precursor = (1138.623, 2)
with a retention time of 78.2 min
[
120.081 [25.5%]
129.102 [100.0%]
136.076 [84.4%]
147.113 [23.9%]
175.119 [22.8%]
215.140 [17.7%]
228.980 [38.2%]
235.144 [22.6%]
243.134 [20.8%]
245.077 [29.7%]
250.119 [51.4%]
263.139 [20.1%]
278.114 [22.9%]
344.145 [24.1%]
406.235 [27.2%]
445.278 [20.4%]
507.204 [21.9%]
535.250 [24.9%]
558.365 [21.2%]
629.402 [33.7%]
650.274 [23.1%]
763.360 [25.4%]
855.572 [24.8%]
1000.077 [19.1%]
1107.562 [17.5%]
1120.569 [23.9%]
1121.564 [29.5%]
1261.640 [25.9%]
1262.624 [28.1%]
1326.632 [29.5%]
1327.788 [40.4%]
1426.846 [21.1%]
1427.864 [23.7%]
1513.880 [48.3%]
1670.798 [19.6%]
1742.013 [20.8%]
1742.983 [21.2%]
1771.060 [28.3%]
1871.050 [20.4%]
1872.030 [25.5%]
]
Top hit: NYKEDLSVEETILLALNALK (very high)
Modifications: none
Explained intensity: 58%
Precursor neutral mass: 2275.231 Da
Residues whose order the peaks leave open: N1-Y2, E9-I12, N17-L19
Fragment ions:
129.102 y1-H2O+
136.076 imm(Y)
147.113 y1+
215.140 int(TI)
245.077 int(ED)
250.119 a2+
278.114 b2+
445.278 y4+
535.250 b4+
558.365 y5+
629.402 y6+
650.274 b5+
763.360 b6+
855.572 y8+
1000.077 y18++
1327.788 y12+
1426.846 y13+
1513.880 y14+
1742.013 y16+
1871.050 y17+

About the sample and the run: The sample: organism: Metallosphaera javensis and Candidatus Micrarchaeota ARM-1; material: whole cells; treatment: co-culture with symbiont ARM-1. The peptides result from digestion with trypsin. MS/MS on Orbitrap Exploris 480, fragmentation by HCD.